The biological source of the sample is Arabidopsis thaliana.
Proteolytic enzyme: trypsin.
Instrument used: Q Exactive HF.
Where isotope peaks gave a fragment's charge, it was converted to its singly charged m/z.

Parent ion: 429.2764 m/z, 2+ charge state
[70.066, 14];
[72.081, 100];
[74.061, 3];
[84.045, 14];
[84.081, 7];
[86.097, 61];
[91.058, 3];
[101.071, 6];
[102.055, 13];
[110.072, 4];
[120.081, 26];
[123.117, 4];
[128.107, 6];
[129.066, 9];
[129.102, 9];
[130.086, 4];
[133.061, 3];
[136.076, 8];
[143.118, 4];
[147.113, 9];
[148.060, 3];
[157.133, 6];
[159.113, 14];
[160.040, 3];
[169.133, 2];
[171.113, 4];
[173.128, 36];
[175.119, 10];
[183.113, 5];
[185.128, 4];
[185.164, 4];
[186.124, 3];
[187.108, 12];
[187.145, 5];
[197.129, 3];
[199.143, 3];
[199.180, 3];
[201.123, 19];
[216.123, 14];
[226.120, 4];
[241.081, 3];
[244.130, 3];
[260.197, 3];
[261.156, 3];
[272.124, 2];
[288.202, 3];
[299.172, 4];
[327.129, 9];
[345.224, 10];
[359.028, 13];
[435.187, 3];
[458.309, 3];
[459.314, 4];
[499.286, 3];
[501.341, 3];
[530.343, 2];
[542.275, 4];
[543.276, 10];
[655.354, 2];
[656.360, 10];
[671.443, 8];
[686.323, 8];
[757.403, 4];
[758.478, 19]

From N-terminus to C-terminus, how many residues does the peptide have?
Its length is 8 residues.

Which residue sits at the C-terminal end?
Lysine [K].

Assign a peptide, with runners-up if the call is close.
  VSGLQLLK (confident)

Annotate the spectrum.
y1 147.113
y2 260.197
y4 501.341
y6 671.443
y7 758.478
b2 187.108
b3 244.130
y1-H2O 129.102
y1-NH3 130.086
b3-H2O 226.120
a2 159.113
internal GLQ 299.172
imm V 72.081
imm Q-NH3 84.045
imm K-NH3 84.081
imm L/I 86.097
imm Q 101.071

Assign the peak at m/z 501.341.
m/z 501.341 represents y4, namely the last 4 residues (QLLK), charge 1+.